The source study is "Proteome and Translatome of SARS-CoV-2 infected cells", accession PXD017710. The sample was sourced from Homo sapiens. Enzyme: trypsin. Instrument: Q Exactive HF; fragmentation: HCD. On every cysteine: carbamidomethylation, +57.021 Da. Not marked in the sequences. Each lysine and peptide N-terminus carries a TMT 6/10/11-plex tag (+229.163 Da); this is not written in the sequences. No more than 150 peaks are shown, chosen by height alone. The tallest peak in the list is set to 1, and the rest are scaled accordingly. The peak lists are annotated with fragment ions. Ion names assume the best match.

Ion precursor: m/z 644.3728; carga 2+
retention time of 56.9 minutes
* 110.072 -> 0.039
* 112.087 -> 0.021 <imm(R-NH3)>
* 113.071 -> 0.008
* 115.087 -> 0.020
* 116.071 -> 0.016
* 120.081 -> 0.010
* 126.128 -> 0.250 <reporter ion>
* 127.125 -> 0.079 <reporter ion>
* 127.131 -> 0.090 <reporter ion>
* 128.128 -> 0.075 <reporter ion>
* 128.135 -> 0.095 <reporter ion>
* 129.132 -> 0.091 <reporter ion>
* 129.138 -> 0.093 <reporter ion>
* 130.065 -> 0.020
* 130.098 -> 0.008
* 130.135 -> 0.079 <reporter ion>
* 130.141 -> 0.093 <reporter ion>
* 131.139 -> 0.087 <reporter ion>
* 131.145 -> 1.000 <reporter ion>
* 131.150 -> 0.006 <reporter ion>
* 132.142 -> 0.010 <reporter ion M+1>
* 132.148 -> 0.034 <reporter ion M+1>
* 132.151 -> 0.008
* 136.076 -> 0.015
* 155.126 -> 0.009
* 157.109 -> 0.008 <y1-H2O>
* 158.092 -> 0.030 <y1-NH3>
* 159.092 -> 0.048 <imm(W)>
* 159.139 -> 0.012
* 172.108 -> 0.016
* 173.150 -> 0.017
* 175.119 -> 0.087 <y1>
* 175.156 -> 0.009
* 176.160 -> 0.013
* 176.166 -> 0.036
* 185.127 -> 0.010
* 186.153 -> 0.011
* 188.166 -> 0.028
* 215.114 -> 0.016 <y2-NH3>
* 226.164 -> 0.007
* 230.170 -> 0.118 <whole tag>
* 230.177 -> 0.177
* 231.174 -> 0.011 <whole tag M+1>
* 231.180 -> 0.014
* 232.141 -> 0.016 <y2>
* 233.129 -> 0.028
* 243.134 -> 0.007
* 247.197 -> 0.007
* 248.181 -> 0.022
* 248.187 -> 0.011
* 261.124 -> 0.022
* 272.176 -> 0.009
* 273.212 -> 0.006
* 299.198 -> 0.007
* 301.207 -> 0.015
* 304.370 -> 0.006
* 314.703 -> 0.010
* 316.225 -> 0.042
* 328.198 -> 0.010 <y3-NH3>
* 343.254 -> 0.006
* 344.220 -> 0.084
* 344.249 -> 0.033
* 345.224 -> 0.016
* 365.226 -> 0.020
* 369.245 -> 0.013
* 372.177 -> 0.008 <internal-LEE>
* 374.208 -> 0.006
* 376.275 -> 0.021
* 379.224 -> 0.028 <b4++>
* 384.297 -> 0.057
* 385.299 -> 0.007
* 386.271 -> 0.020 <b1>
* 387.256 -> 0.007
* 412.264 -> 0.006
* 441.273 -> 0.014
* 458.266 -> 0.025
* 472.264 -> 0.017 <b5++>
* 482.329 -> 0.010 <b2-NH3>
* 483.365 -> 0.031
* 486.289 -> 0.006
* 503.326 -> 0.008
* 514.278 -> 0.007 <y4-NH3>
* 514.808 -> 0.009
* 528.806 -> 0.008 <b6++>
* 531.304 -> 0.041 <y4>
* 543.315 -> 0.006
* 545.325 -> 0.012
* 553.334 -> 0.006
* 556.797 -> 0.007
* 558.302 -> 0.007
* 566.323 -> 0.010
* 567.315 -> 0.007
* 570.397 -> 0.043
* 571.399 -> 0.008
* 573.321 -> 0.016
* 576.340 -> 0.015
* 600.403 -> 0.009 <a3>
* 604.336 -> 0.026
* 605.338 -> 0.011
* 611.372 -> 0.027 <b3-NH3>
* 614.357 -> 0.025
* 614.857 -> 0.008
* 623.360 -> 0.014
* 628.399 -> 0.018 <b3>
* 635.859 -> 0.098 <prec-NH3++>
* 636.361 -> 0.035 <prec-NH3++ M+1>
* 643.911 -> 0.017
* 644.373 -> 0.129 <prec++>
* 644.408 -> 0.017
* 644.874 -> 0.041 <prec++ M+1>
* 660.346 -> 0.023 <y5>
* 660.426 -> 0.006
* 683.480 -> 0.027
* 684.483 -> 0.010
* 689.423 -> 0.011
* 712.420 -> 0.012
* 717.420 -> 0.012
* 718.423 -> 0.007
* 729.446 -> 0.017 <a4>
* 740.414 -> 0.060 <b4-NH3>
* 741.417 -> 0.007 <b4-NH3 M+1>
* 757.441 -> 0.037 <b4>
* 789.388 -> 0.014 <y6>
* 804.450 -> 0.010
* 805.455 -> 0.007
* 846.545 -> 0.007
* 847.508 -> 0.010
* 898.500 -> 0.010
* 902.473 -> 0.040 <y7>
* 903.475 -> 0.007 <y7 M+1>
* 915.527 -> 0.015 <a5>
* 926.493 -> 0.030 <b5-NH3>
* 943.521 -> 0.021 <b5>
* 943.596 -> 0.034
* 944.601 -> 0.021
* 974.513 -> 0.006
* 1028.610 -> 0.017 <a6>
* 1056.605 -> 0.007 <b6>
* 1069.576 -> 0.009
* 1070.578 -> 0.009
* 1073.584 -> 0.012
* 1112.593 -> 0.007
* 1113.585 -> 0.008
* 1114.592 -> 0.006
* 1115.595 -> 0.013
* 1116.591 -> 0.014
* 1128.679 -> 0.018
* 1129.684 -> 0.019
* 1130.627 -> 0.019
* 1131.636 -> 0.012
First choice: RLEEWLGR
Probability: 0.99
Lower-ranked matches: none
Modified residues: only the fixed ones
Elemental formula: C55[13C]4H95N16[15N]O15
Theoretical neutral mass: 1286.7298 Da
Error: +1.0 ppm
Explained intensity: 66%
Backbone bonds with an ion: 7 of 7
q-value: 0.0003
From protein: Methionine--tRNA ligase, cytoplasmic (MARS1, P56192)
Position in protein: 460-467
Organism: Homo sapiens
Residues the ladder does not order: none